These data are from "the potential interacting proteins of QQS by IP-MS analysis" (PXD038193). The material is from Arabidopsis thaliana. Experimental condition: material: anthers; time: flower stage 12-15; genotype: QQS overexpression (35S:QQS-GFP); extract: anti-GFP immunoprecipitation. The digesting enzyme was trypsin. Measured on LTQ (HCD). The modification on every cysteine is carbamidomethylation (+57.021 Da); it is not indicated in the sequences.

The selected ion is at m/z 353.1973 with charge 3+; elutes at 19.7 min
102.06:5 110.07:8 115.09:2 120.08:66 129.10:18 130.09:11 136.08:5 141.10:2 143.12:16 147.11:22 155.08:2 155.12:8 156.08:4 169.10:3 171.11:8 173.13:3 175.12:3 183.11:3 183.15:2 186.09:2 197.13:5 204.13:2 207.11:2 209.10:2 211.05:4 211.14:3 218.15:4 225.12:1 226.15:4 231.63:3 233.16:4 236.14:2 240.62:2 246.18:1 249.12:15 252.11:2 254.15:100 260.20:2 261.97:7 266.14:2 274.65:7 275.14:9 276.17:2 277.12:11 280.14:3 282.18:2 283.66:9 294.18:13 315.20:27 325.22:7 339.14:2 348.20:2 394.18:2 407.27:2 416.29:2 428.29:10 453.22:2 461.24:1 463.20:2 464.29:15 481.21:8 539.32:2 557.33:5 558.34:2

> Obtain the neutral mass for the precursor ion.
1056.570 Da = 3 × (m/z − 1.00728).

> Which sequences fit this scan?
#1 AAHNSIGLFK [99%]

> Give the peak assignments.
120.08 = imm. F, 147.11 = y1, 129.10 = y1-H2O, 464.29 = y4, 294.18 = y2, 130.09 = y1-NH3, 110.07 = imm. H, 481.21 = b5, 280.14 = b3, 463.20 = b5-H2O, 394.18 = b4, 276.17 = y2-H2O, 339.14 = internal HNS, 204.13 = y3++, 453.22 = a5, 115.09 = a2, 407.27 = y3

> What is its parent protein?
Protein HEAT STRESS TOLERANT DWD 1 (HTD1, Q9ZUN8), residues 96 to 105 (not unique: other genes encoding it, 2).

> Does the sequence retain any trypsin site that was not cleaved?
Zero.